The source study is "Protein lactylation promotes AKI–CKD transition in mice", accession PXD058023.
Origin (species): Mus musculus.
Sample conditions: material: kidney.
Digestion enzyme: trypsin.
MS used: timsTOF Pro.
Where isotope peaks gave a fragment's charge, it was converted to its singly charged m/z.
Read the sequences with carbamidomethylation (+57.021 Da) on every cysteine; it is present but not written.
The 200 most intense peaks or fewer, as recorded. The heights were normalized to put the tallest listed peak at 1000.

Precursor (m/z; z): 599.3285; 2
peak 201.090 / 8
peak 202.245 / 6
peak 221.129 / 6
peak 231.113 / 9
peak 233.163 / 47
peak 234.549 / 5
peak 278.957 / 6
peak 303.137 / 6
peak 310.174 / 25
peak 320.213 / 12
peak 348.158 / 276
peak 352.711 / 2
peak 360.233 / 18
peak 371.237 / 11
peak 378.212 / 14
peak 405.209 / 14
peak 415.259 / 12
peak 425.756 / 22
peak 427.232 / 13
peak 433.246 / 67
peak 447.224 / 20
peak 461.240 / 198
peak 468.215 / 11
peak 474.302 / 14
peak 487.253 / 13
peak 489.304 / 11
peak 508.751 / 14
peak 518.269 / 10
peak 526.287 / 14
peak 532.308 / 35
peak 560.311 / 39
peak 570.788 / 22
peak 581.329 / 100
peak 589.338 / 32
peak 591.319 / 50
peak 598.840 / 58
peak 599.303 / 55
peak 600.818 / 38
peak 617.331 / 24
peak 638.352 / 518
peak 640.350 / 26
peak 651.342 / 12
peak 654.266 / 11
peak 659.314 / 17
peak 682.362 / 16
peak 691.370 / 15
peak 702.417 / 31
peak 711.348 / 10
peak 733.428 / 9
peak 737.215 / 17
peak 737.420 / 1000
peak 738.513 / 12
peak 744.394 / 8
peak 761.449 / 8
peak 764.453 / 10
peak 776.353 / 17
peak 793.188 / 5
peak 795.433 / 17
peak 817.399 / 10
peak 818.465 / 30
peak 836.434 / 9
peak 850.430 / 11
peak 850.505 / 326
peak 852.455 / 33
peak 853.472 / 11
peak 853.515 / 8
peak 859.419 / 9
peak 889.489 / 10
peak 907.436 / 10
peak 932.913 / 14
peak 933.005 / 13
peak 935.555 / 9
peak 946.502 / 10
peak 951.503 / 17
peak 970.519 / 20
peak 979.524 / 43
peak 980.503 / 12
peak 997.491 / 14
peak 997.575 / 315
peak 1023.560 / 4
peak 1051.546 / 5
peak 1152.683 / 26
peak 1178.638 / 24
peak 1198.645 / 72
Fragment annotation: y2 310.17; y4 581.33; y5 638.35; y6 737.42; y7 850.51; y7++ 425.76; y8 997.58; b2 201.09; b3 348.16; b4 461.24; b5 560.31; b6 617.33; b9 1051.55; a4 433.25; a6 589.34; a9 1023.56
Sequence: AEFIVGGK[hydroxyisobutyryl]YK - fairly high
Mods: hydroxyisobutyrylation on K8 | Elemental formula: C57H88N12O16 | Error: -1.4 ppm | Intensity explained: 71% | Taxon: Mus musculus | Neutral mass: 1196.642 Da